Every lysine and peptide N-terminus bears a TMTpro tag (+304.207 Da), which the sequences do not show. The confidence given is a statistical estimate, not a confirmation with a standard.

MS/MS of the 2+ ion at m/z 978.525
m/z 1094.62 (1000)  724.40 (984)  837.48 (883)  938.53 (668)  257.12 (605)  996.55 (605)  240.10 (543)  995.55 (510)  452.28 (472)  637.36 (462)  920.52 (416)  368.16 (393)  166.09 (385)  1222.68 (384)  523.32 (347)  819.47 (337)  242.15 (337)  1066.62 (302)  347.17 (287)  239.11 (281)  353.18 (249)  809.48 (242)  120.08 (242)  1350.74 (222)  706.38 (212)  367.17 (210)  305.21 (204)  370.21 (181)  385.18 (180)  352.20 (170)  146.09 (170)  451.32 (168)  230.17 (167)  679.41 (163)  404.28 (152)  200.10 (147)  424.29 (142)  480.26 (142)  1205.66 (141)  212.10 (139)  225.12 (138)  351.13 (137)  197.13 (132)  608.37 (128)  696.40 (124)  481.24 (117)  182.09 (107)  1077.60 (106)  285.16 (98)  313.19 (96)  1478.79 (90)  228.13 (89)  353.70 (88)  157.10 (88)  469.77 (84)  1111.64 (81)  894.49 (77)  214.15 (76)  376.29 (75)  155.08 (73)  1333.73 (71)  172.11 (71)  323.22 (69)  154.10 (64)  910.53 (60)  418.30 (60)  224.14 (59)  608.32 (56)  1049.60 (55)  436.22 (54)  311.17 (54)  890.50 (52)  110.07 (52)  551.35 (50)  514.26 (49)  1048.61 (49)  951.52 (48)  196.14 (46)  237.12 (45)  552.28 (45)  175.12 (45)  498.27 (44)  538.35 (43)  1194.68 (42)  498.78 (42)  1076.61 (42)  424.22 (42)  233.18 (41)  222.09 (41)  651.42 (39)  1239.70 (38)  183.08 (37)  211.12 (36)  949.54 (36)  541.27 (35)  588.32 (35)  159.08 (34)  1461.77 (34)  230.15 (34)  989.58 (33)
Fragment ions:
y1: 166.09
y2: 237.12
b1: 452.28
b2: 523.32
b3: 637.36
b4: 724.40
b5: 837.48
b6: 938.53
b7: 995.55
b8: 1094.62
b9: 1222.68
b10: 1350.74
b11: 1478.79
y3-H2O: 347.17
b4-H2O: 706.38
b5-H2O: 819.47
b6-H2O: 920.52
b8-H2O: 1076.61
b8-NH3: 1077.60
b11-NH3: 1461.77
a1: 424.29
a4: 696.40
a5: 809.48
a6: 910.53
a8: 1066.62
a9: 1194.68
int. GV: 157.10
int. TG: 159.08
int. QA-CO: 172.11
int. QA: 200.10
int. QL-CO: 214.15
int. VQ: 228.13
int. QL: 242.15
int. QQ: 257.12
int. GVQ: 285.16
int. LQA: 313.19
int. QQL: 370.21
int. QQQ: 385.18
int. QQQL: 498.27
F immonium: 120.08
intact tag: 305.21
b7 M+1: 996.55
Candidate: FANSLTGVQQQLQAF
Match confidence: very strong
Formula: C82[13C]7H139N21[15N]2O26
Share of listed intensity explained: 67%
Bond coverage: 13 of 14
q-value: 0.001
Source protein: Spectrin beta chain, erythrocytic (SPTB, P11277)
Organism: Homo sapiens
Measured neutral mass: 1955.035 Da

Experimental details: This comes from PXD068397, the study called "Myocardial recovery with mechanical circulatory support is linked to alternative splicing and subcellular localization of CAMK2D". Derived from Homo sapiens. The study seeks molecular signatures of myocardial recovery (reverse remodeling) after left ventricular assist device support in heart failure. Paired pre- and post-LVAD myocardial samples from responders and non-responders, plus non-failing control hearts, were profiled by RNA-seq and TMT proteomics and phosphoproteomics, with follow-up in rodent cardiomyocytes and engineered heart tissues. The protein sample was treated with trypsin for digestion. The experiment used Q Exactive HF-X as its mass spectrometer. Where isotope peaks gave a fragment's charge, it was converted to its singly charged m/z.